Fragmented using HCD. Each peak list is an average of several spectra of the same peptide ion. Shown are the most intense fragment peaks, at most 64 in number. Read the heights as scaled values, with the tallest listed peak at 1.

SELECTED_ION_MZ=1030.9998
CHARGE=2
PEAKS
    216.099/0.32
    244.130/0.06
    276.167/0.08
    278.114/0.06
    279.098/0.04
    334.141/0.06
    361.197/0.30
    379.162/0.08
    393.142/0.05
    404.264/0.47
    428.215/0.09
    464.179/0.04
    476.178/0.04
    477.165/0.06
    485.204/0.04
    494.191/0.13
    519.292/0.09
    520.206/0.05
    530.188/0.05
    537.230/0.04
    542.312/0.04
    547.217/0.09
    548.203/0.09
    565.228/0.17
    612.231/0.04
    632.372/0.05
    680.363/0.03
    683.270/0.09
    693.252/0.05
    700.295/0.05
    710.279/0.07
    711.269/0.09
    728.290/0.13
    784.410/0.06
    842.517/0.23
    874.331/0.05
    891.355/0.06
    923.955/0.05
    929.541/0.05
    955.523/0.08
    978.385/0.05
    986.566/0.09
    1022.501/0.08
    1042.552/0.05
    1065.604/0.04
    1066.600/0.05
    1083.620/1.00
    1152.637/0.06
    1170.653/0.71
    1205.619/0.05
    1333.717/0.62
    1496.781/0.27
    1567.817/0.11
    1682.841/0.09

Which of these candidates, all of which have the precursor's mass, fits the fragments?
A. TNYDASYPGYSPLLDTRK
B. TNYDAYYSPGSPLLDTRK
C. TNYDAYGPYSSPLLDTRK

Option B: TNYDAYYSPGSPLLDTRK.

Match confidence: 0.99
Peak identities: 216.099 -> b2+; 278.114 -> internal NY; 279.098 -> internal YD; 379.162 -> b3+; 393.142 -> internal NYD; 404.264 -> y3+; 464.179 -> internal NYDA; 476.178 -> b4-H2O+; 477.165 -> b4-NH3+; 485.204 -> internal AYYS; 494.191 -> b4+; 519.292 -> y4+; 537.230 -> a5+; 542.312 -> y10++; 547.217 -> b5-H2O+; 548.203 -> b5-NH3+; 565.228 -> b5+; 632.372 -> y5+; 700.295 -> a6+; 710.279 -> b6-H2O+; 711.269 -> b6-NH3+; 728.290 -> b6+; 784.410 -> y14++; 842.517 -> y7+; 874.331 -> b7-NH3+; 891.355 -> b7+; 929.541 -> y8+; 978.385 -> b8+; 986.566 -> y9+; 1065.604 -> y10-H2O+; 1066.600 -> y10-NH3+; 1083.620 -> y10+; 1152.637 -> y11-H2O+; 1170.653 -> y11+; 1333.717 -> y12+; 1496.781 -> y13+; 1567.817 -> y14+; 1682.841 -> y15+